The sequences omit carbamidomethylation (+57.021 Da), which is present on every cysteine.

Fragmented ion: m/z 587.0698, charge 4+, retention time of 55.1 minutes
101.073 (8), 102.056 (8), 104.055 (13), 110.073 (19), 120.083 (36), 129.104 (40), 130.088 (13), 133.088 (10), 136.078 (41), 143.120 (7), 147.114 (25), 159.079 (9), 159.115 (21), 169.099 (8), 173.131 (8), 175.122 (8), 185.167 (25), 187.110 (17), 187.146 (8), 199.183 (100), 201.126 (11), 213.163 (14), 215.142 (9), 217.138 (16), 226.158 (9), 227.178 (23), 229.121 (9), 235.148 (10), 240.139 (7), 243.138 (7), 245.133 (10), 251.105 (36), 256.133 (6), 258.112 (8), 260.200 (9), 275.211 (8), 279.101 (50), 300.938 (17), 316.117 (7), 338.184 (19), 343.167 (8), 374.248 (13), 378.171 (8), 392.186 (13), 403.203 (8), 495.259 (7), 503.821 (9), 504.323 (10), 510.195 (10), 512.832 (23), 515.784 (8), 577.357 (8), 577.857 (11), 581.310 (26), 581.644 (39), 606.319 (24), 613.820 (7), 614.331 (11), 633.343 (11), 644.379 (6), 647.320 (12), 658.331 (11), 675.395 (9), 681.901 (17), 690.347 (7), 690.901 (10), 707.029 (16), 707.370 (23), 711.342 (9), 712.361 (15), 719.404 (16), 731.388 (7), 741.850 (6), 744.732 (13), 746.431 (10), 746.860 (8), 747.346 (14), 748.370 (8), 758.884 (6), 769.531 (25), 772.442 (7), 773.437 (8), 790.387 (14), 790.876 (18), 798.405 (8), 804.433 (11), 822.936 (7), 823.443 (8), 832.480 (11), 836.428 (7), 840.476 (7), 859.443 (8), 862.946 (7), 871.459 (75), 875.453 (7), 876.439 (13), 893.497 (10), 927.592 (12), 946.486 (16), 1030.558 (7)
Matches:
1. LIDYVPKEDIEHFCLVNLK, 0.99
Mods: only the fixed ones
Molecular formula: C108H169N25O31S
Intensity explained: 42%
Source protein: PucR family transcriptional regulator ligand-binding domain-containing protein (RAK27_04660, A0AAW9JRL6)
Location: 450-468
Residues whose order the peaks leave open: D3-Y4, E8-E11, C14-N17
Matched peaks:
  102.056 E immonium
  110.073 H immonium
  120.083 F immonium
  129.104 y1-18
  130.088 y1-17
  136.078 Y immonium
  147.114 y1
  199.183 a2
  227.178 b2
  260.200 y2
  378.171 internal DYV
  392.186 internal IDY
  515.784 y8^2+
  581.310 y14^3+
  581.644 y14^3+ isotope
  614.331 y15^3+
  707.029 y17^3+
  707.370 y17^3+ isotope
  712.361 internal PKEDIE
  744.732 y18^3+
  746.431 y6
  758.884 y12^2+
  822.936 y13^2+
  823.443 y13^2+ isotope
  862.946 y14-17^2+
  871.459 y14^2+
  893.497 y7
  1030.558 y8

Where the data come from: Conditions of this sample: material: bacterial cells; medium: meat simulation medium; time: exponential growth phase. Digestion of the proteins employed trypsin. Run on Q Exactive HF-X, fragmented with HCD.